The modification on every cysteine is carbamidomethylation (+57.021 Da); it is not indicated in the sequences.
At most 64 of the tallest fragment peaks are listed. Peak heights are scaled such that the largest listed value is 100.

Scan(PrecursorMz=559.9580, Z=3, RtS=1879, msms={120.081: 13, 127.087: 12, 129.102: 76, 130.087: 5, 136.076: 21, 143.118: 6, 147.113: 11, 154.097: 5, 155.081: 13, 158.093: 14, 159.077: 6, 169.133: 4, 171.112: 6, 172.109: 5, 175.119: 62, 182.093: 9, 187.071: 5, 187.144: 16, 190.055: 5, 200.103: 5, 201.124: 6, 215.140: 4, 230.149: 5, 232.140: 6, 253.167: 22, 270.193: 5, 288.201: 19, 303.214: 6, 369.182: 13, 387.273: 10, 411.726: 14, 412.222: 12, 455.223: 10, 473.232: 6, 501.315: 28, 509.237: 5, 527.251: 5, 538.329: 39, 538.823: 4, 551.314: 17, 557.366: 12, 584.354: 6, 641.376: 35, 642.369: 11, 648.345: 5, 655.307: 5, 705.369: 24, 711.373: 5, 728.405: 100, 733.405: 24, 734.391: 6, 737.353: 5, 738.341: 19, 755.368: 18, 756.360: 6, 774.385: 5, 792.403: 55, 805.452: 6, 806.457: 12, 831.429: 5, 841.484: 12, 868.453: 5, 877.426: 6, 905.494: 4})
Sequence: QATKDAGTISGM[Oxidation]NVLR
Match confidence: 99%
Theoretical neutral mass: 1676.8516 Da | Precursor error: +0.4 ppm | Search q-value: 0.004 | Taxon: Dreissena polymorpha | Measured neutral mass: 1676.852 Da | Residues the ladder does not order: Q1-A2, T3-T8
Peak assignments: {"728.405": "y7-CH4SO", "175.119": "y1", "792.403": "y7", "641.376": "y6-CH4SO", "501.315": "y4", "705.369": "y6", "288.201": "y2", "755.368": "b8-H2O", "158.093": "y1-NH3", "841.484": "y8-CH4SO", "412.222": "b4-NH3", "387.273": "y3", "182.093": "b2-H2O", "756.360": "b8-NH3", "584.354": "y5-CH4SO", "527.251": "b5-NH3", "270.193": "y2-H2O", "200.103": "b2", "774.385": "y7-H2O", "172.109": "a2", "655.307": "b7-NH3", "648.345": "y5", "868.453": "b9-H2O", "905.494": "y8"}

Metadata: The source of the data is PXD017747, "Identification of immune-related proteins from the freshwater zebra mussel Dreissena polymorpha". Source organism: Dreissena polymorpha. The proteins were cleaved with trypsin. Note that the instrument was Q Exactive HF.